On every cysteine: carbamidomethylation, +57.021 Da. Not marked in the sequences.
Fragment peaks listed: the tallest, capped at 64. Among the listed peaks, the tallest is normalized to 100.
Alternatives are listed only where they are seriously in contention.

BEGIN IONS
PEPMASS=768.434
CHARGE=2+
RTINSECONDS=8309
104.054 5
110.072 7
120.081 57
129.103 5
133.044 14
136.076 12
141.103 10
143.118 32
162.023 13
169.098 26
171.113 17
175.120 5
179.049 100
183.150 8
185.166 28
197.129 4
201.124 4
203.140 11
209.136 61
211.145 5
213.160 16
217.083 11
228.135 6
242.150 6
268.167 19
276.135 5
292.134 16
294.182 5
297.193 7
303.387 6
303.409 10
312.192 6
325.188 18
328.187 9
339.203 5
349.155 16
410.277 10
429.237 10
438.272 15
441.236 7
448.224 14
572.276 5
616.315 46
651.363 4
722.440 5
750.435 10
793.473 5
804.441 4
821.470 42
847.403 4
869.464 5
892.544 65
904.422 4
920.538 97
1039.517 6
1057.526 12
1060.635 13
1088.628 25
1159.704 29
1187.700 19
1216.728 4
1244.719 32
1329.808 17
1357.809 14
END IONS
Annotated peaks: 179.049: y1 +C, 292.134: y2 +L, 349.155: y3 +G, 448.224: y4 +V, 616.315: y6 +PA, 651.363: b5, 750.435: b6 +V, 821.470: b7 +A, 920.538: b8 +V, 1088.628: b10 +PA, 1187.700: b11 +V, 1244.719: b12 +G, 1357.809: b13 +L, 804.441: b7-NH3, 722.440: a6, 793.473: a7, 892.544: a8, 1060.635: a10, 1159.704: a11, 1216.728: a12, 1329.808: a13, 141.103: internal PA-CO, 143.118: internal VA-CO, 169.098: internal PA, 171.113: internal VA, 197.129: internal VP, 201.124: internal LS, 228.135: internal AVG, 268.167: internal AVP, 325.188: internal PAVG, 339.203: internal AVPA, 438.272: internal PAVGL, 120.081: imm F, 133.044: imm C(cam)
Candidate sequences:
1) RLSFFVAVPAVGLC [probable, 90%]
Molecular formula: C72H114N18O17S; Matched intensity: 73%; Taxon: Drosophila melanogaster; Observed mass: 1534.853 Da; Peptide ends: one end was not made by the enzyme; Residues the ladder does not order: R1-F5, P9-A10

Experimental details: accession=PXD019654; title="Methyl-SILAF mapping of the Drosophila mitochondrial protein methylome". Sample source (organism): Drosophila melanogaster. The proteins were cleaved with trypsin. Tandem mass spectra were obtained by HCD.